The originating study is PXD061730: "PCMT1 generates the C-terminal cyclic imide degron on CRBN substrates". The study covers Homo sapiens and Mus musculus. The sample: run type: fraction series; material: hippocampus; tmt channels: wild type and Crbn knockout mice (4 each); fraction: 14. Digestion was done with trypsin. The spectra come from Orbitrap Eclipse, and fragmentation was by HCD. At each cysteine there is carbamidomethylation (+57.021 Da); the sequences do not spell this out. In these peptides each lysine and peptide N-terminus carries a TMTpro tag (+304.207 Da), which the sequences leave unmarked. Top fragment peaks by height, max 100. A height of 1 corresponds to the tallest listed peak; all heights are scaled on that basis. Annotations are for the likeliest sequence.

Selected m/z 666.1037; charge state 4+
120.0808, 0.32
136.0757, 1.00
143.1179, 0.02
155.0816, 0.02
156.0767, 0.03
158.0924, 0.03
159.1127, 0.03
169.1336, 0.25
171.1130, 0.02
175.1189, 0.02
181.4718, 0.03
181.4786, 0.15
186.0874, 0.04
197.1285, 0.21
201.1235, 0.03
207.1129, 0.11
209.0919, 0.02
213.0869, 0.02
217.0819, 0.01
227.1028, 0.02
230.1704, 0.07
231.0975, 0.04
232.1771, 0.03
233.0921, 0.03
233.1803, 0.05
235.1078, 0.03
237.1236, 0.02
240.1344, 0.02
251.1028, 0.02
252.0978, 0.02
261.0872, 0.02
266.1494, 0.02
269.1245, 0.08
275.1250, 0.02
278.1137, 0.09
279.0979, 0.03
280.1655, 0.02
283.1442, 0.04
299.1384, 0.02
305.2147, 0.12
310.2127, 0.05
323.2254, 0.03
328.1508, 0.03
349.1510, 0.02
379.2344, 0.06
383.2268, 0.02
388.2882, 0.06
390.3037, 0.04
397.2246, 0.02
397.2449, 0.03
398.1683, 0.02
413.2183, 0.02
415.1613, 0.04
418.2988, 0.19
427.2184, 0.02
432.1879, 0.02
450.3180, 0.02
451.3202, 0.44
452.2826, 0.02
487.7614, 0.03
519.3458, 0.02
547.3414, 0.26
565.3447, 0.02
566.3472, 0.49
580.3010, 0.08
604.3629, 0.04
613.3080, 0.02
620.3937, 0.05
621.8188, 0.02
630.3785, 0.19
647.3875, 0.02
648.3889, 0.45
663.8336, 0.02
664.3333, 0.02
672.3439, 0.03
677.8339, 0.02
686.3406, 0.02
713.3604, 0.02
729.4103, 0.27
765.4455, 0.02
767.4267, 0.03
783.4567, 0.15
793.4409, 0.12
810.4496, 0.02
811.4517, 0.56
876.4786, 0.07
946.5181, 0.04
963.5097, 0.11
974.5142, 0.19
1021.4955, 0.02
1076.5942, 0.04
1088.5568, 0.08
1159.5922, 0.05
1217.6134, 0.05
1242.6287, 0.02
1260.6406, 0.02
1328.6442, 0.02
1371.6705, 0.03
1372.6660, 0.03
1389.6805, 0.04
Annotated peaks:
* 451.3202 = y1+
* 566.3472 = y2+
* 729.4103 = y3+
* 876.4786 = y4+
* 963.5097 = y5+
* 1076.5942 = y6+
* 418.2988 = b1+
* 547.3414 = b2+
* 648.3889 = b3+
* 811.4517 = b4+
* 974.5142 = b5+
* 1088.5568 = b6+
* 1159.5922 = b7+
* 1260.6406 = b8+
* 1389.6805 = b9+
* 630.3785 = b3-H2O+
* 793.4409 = b4-H2O+
* 1242.6287 = b8-H2O+
* 1371.6705 = b9-H2O+
* 1372.6660 = b9-NH3+
* 390.3037 = a1+
* 519.3458 = a2+
* 620.3937 = a3+
* 783.4567 = a4+
* 946.5181 = a5+
* 158.0924 = internal NA-CO
* 169.1336 = internal PV-CO
* 186.0874 = internal NA
* 197.1285 = internal PV
* 201.1235 = internal IS
* 207.1129 = internal SF-CO
* 209.0919 = internal EP-H2O
* 213.0869 = internal ET-H2O
* 227.1028 = internal EP
* 231.0975 = internal ET
* 235.1078 = internal SF
* 251.1028 = internal YD-CO
* 278.1137 = internal YN
* 279.0979 = internal YD
* 310.2127 = internal PVI
* 328.1508 = internal TEP
* 349.1510 = internal YNA
* 397.2449 = internal PVIS
* 398.1683 = internal SFY
* 427.2184 = internal TEPV
* 120.0808 = Imm-F
* 136.0757 = Imm-Y
* 305.2147 = tag ion
Peptide: LETYYNATEPVISFYDK
Conf.: 99%
Mods: only the fixed ones
Mass error: -0.5 ppm
Protein: Adenylate kinase isoenzyme 1 (Ak1, Q9R0Y5)
Position in protein: 150-166
Residues whose order the peaks leave open: P10-V11